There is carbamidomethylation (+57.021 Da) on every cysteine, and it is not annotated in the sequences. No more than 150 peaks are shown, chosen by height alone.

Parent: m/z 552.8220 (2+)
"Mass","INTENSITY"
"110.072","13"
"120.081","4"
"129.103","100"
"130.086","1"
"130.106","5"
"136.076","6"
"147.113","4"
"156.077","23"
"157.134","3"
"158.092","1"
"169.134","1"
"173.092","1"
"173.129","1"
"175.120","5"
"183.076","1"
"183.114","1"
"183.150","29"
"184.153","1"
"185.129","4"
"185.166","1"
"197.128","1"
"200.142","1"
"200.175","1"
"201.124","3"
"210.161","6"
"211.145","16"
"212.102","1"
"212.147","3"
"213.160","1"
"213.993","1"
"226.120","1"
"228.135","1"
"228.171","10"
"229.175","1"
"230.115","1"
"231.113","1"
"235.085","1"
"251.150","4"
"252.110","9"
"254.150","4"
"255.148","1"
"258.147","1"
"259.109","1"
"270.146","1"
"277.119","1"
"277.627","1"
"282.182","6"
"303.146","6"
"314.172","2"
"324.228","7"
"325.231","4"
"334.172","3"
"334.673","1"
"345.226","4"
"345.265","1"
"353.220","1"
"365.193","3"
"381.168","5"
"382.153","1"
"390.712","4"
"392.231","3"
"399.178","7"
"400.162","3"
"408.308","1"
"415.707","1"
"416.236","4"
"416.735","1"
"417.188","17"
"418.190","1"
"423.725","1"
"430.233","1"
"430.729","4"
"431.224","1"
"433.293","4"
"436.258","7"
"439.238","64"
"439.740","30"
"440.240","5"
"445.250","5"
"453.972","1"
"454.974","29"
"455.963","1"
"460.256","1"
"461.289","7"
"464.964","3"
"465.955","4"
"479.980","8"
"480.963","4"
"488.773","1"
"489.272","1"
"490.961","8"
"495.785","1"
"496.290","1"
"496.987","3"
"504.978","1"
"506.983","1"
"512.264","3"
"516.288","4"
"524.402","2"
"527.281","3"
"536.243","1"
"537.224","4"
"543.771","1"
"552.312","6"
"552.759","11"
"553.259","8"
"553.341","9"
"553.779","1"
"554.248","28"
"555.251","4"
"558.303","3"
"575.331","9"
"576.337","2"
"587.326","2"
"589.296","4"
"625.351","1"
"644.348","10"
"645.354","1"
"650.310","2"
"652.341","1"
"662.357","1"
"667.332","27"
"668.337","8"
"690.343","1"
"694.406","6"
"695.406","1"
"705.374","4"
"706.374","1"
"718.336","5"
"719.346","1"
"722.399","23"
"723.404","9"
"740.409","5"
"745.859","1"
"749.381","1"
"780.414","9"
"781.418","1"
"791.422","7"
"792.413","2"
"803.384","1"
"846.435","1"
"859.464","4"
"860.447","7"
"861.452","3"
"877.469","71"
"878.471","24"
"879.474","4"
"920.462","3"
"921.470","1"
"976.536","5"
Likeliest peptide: KVPLLHNFH [very strong]
Calculated monoisotopic mass: 1103.6240 Da
Species: Homo sapiens
Residues whose order the peaks leave open: none
Peak identities: 110.072 is imm(H); 120.081 is imm(F); 156.077 is y1; 169.134 is int VP-CO; 197.128 is int VP; 200.175 is a2; 210.161 is b2-H2O; 211.145 is b2-NH3; 212.147 is b2-NH3 M+1; 228.171 is b2; 229.175 is b2 M+1; 251.150 is int LH; 252.110 is int HN; 277.627 is y4^2; 303.146 is y2; 324.228 is int PLL; 334.172 is y5^2; 334.673 is y5^2 M+1; 365.193 is int LHN; 390.712 is y6^2; 399.178 is y3-H2O; 400.162 is y3-NH3; 417.188 is y3; 418.190 is y3 M+1; 430.729 is y7-NH3^2; 439.238 is y7^2; 439.740 is y7^2 M+1; 440.240 is y7^2 M+2; 461.289 is int PLLH; 488.773 is y8^2; 489.272 is y8^2 M+1; 512.264 is int LHNF; 537.224 is y4-NH3; 575.331 is int PLLHN; 576.337 is int PLLHN M+1; 650.310 is y5-NH3; 667.332 is y5; 668.337 is y5 M+1; 722.399 is int PLLHNF; 723.404 is int PLLHNF M+1; 780.414 is y6; 781.418 is y6 M+1; 860.447 is y7-NH3; 861.452 is y7-NH3 M+1; 877.469 is y7; 878.471 is y7 M+1; 879.474 is y7 M+2; 976.536 is y8

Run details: Sample organism: Homo sapiens. Fragmentation = HCD.